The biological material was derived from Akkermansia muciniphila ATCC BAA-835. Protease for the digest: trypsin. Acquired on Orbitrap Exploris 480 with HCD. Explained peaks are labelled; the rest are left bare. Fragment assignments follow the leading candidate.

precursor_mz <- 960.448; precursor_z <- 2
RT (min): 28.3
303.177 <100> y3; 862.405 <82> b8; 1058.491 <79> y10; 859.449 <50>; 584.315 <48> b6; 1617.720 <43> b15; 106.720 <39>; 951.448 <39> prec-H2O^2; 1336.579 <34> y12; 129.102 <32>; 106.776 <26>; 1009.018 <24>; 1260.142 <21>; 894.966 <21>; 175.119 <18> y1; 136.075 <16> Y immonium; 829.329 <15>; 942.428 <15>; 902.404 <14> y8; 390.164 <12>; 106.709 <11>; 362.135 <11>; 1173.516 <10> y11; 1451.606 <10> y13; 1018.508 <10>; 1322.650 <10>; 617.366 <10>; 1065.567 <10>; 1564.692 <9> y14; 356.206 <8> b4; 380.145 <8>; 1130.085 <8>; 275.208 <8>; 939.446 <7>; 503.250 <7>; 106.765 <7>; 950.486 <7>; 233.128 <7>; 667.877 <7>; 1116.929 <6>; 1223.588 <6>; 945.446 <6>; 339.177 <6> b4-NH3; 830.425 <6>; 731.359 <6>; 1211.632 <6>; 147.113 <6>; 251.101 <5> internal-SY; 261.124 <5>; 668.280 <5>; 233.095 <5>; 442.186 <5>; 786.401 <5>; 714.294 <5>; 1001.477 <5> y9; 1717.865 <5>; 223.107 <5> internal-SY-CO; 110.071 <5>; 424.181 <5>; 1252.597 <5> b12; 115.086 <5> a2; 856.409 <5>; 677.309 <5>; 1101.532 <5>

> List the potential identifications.
1. AAGRLDYDGVSFSYDGAR (confident)

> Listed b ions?
b4, b6, b8, b12 and b15.